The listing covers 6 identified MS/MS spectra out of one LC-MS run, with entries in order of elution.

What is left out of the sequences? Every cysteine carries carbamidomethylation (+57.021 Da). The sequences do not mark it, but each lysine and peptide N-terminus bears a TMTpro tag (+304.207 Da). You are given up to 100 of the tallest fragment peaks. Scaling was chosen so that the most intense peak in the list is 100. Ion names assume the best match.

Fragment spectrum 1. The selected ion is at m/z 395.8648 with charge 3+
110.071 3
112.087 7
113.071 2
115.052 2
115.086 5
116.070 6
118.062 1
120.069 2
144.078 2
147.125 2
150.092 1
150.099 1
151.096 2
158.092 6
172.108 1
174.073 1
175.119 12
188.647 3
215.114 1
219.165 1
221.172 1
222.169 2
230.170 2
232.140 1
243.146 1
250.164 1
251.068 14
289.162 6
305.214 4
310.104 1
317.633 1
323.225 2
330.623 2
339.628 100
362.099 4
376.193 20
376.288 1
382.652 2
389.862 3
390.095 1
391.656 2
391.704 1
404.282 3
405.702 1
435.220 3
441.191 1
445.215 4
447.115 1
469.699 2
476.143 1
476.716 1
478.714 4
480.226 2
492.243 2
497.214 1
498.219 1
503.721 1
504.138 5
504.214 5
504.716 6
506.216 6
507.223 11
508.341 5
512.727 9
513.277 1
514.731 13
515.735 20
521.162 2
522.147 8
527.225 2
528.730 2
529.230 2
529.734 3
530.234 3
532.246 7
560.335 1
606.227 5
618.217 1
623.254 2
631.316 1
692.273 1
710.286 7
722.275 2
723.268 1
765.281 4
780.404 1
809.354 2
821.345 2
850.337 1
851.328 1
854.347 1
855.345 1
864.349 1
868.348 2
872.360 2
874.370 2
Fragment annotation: immonium R-NH3 at 112.087, y(1)-NH3 at 158.092, y(1) at 175.119, y(2)-NH3 at 215.114, y(2) at 232.140, y(3) at 289.162, whole tag at 305.214, a(1) at 376.288, parent-H2O+++ at 389.862, y(6)++ at 391.656, b(1) at 404.282, y(6)-NH3 at 765.281
Sequence: VWM[Oxidation]CGGR
Posterior probability: 0.90
Explained intensity: 13%

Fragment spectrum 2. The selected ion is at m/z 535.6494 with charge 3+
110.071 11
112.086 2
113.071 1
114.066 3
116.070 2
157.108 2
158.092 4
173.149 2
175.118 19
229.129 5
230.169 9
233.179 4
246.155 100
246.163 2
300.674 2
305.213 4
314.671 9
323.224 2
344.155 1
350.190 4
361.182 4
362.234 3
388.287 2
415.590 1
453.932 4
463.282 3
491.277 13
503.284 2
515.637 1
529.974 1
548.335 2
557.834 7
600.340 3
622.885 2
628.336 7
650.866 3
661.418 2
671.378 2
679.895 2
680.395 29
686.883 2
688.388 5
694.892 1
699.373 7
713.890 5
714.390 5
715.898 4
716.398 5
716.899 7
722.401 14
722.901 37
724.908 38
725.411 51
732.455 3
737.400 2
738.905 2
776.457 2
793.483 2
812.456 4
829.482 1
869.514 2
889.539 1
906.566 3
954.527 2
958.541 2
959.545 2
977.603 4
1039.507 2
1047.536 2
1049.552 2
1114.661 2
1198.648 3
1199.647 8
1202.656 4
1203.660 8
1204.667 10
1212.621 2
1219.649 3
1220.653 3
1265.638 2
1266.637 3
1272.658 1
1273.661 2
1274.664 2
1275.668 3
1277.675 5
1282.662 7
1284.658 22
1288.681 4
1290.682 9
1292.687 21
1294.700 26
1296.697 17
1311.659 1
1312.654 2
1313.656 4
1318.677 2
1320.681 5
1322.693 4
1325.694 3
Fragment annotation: immonium H at 110.071, immonium R-NH3 at 112.086, y(1)-H2O at 157.108, y(1)-NH3 at 158.092, y(1) at 175.118, y(2)-NH3 at 229.129, y(2) at 246.155, whole tag at 305.213, b(3)++ at 314.671, y(3)-NH3 at 344.155, b(4)++ at 350.190, y(3) at 361.182, b(1) at 362.234, a(2) at 463.282, b(2) at 491.277, parent-NH3+++ at 529.974, y(7)++ at 557.834, a(3) at 600.340, b(6)++ at 622.885, b(3) at 628.336, internal-LKD at 661.418, a(4) at 671.378, b(7)++ at 680.395, b(4) at 699.373, internal-ALKD at 732.455, y(4)-NH3 at 776.457, y(4) at 793.483, b(5) at 812.456, y(5)-NH3 at 889.539, y(5) at 906.566, y(6) at 977.603, y(7) at 1114.661
Sequence: GEHALKDAR
Posterior probability: 0.99
Explained intensity: 38%

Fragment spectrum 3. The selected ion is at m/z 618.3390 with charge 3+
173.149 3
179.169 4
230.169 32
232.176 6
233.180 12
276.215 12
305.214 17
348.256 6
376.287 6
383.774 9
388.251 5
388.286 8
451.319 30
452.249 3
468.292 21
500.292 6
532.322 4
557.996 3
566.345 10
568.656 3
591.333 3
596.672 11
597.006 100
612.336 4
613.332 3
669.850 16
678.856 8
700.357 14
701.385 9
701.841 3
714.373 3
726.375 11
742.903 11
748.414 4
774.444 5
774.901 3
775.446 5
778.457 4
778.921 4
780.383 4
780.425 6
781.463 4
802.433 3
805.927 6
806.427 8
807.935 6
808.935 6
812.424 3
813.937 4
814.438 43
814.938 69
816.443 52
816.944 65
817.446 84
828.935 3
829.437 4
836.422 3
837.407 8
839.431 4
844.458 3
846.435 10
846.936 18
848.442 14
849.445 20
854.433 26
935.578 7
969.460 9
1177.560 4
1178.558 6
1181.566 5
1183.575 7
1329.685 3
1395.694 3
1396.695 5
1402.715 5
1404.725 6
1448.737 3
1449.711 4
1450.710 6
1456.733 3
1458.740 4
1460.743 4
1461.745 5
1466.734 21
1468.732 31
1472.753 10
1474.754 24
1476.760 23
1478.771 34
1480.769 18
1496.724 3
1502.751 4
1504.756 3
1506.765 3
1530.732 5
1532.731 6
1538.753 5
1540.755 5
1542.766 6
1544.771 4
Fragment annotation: whole tag at 305.214, y(1) at 451.319, b(1) at 452.249, b(3)++ at 500.292, y(2) at 566.345, parent-CH4SO+++ at 597.006, parent-H2O+++ at 612.336, y(6)++ at 701.385, y(3) at 726.375, y(4)-H2O at 836.422, y(4)-NH3 at 837.407, y(4) at 854.433, b(3)-CH4SO at 935.578, y(5) at 969.460
Sequence: M[Oxidation]KDQCDK
Posterior probability: 0.90
Explained intensity: 20%

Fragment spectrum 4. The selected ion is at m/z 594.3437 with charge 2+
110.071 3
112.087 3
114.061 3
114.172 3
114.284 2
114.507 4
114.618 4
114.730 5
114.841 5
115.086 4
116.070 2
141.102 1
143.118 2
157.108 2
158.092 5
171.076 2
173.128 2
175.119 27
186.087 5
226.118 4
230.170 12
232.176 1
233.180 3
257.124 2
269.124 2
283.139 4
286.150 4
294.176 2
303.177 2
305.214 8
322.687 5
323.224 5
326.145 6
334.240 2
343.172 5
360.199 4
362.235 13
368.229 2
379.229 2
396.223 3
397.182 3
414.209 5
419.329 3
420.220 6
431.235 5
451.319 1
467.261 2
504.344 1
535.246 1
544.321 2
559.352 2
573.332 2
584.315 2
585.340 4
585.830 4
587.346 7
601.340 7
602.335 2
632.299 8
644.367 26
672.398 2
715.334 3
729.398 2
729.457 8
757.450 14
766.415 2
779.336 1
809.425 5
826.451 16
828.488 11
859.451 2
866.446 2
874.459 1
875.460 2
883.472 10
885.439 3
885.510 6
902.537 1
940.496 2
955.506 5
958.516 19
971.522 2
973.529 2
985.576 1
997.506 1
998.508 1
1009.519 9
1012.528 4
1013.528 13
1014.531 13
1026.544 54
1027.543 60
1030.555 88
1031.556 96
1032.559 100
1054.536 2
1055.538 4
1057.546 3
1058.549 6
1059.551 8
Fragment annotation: immonium R-NH3 at 112.087, y(1)-H2O at 157.108, y(1)-NH3 at 158.092, y(1) at 175.119, y(2)-NH3 at 286.150, y(2) at 303.177, whole tag at 305.214, a(1) at 334.240, b(1) at 362.235, y(3)-NH3 at 414.209, y(3) at 431.235, parent-H2O++ at 585.340, parent-NH3++ at 585.830, y(6) at 729.398, a(5) at 729.457, b(5) at 757.450, y(7)-NH3 at 809.425, y(7) at 826.451, b(6) at 885.510
Sequence: GPLANQQR
Posterior probability: 0.90
Explained intensity: 16%

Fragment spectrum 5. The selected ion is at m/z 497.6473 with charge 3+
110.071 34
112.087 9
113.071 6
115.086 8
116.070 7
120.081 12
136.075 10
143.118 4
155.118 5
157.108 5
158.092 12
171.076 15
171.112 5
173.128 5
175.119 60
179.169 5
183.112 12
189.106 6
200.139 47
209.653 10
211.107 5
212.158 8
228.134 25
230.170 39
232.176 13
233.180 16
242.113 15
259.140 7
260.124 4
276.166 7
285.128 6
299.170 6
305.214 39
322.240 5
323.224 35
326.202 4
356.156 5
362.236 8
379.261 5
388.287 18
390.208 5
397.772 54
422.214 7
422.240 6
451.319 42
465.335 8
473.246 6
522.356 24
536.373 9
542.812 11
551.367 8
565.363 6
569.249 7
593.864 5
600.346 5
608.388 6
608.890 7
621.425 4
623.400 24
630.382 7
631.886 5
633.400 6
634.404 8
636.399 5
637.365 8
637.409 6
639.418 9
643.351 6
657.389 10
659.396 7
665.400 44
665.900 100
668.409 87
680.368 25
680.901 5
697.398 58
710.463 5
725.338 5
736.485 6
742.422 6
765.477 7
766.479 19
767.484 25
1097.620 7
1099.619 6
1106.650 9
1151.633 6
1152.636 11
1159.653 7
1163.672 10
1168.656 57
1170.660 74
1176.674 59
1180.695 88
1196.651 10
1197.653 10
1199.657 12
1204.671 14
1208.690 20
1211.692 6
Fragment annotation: immonium R-NH3 at 112.087, y(1)-H2O at 157.108, y(1)-NH3 at 158.092, y(1) at 175.119, y(2)-NH3 at 259.140, y(2) at 276.166, whole tag at 305.214, b(1) at 362.236, y(3) at 390.208, b(2)++ at 397.772, b(5)++ at 551.367, y(5) at 600.346, b(6)++ at 608.388, b(6)++ iso1 at 608.890, y(6)-NH3 at 680.368, y(6) at 697.398
Sequence: GKPPLNTR
Posterior probability: 0.99
Explained intensity: 19%

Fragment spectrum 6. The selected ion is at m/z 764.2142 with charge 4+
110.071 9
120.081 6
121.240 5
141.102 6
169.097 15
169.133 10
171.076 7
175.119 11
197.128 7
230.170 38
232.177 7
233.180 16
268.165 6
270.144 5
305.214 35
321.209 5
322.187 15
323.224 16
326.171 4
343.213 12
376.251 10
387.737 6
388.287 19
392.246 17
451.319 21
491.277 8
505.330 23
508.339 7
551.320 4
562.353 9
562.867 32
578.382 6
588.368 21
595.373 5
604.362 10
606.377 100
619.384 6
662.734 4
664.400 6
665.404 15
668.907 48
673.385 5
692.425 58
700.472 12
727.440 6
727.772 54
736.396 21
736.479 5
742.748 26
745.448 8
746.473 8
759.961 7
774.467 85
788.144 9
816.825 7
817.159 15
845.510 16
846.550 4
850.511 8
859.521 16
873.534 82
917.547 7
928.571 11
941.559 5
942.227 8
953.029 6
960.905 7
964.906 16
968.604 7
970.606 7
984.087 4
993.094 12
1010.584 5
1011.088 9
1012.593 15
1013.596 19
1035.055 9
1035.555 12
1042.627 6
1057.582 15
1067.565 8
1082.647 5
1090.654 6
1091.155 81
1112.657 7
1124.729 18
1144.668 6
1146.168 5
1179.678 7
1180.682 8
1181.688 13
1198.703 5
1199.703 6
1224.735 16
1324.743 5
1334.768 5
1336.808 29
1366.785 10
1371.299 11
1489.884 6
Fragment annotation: internal-PA-CO at 141.102, internal-PA at 169.097, internal-VP-CO at 169.133, internal-VP at 197.128, internal-PAV at 268.165, internal-TPA at 270.144, whole tag at 305.214, internal-PVE at 326.171, b(1) at 392.246, y(1) at 451.319, b(2) at 505.330, y(2) at 508.339, y(5)++ at 562.867, a(3) at 578.382, b(3)-H2O at 588.368, y(3) at 595.373, b(3) at 606.377, y(9)+++ at 619.384, y(7)++ at 668.907, y(4) at 692.425, y(12)+++ at 727.772, a(5) at 746.473, parent-NH3++++ at 759.961, b(5) at 774.467, b(14)+++ at 788.144, y(15)+++ at 816.825, y(15)+++ iso1 at 817.159, internal-PVESK at 845.510, y(16)+++ at 850.511, b(11)++ at 859.521, b(6) at 873.534, y(9)++ at 928.571, y(10)-H2O++ at 984.087, y(10)++ at 993.094, y(11)++ at 1042.627, y(12)-NH3++ at 1082.647, y(12)++ at 1091.155, y(5) at 1124.729, b(9)-H2O at 1180.682, b(9) at 1198.703, b(9) iso1 at 1199.703, y(15)++ at 1224.735, y(7) at 1336.808
Sequence: SLTPAVPVESKPDKPSGK
Posterior probability: 0.99
Explained intensity: 63%

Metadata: The material is from Homo sapiens. The protein sample was treated with trypsin for digestion. Fragment spectra were generated by HCD and measured on Orbitrap Exploris 480.